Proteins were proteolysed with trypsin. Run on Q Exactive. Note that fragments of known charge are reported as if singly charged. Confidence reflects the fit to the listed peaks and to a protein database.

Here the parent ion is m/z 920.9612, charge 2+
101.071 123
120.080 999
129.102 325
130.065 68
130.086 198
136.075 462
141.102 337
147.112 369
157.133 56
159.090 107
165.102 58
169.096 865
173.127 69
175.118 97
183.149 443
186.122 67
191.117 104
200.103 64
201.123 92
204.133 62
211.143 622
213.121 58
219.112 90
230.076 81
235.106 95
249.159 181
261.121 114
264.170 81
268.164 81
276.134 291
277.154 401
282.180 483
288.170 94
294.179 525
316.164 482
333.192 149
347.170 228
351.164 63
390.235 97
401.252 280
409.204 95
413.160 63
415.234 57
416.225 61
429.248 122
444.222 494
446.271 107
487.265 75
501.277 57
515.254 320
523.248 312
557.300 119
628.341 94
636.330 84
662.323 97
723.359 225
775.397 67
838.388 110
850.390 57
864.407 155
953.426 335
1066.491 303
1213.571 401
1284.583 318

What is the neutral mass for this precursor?
1839.908 Da, which is the difference m/z − 1.00728 multiplied by 2.

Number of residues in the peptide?
Its length is 16 residues.

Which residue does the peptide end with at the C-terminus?
It is lysine (K).

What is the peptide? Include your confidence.
LPAFQAFIDDSINDFK - very high

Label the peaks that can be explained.
y1 at 147.112, y2 at 294.179, y3 at 409.204, y4 at 523.248, y5 at 636.330, y6 at 723.359, y7 at 838.388, y8 at 953.426, y9 at 1066.491, y10 at 1213.571, y15^2+ at 864.407, b2 at 211.143, b3 at 282.180, b4 at 429.248, b5 at 557.300, b6 at 628.341, y1-H2O at 129.102, y1-NH3 at 130.086, y2-NH3 at 277.154, b3-H2O at 264.170, a2 at 183.149, a4 at 401.252, int PA-CO at 141.102, int PA at 169.096, int SI-CO at 173.127, int AF-CO at 191.117, int QA at 200.103, int SI at 201.123, int AF at 219.112, int ND at 230.076, int FQ at 276.134, int PAF at 316.164, int AFQ at 347.170, int PAFQ at 444.222, int PAFQA at 515.254, int PAFQAF at 662.323, Imm-Q at 101.071, Imm-F at 120.080